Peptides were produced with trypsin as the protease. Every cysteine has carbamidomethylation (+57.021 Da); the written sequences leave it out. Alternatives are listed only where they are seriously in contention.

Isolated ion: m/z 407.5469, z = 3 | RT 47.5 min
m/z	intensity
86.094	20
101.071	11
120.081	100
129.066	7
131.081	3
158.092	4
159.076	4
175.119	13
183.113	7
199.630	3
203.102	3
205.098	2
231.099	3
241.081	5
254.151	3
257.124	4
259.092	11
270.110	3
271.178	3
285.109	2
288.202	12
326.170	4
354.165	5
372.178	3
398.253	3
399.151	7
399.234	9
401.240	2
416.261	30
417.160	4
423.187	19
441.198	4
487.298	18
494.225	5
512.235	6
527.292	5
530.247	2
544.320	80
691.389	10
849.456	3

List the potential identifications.
EEISAFGAQLR [secure]

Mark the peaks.
175.119 y1; 288.202 y2; 416.261 y3; 487.298 y4; 544.320 y5; 691.389 y6; 849.456 y8; 259.092 b2; 372.178 b3; 530.247 b5; 158.092 y1-NH3; 271.178 y2-NH3; 398.253 y3-H2O; 399.234 y3-NH3; 527.292 y5-NH3; 241.081 b2-H2O; 354.165 b3-H2O; 441.198 b4-H2O; 512.235 b5-H2O; 231.099 a2; 129.066 internal GA; 131.081 internal SA-CO; 159.076 internal SA; 205.098 internal FG; 257.124 internal GAQ; 86.094 Imm-L/I; 101.071 Imm-Q; 120.081 Imm-F

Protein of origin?
Methyltransferase (SMACR_01942, A0A8S8ZGM6), residues 366 to 376.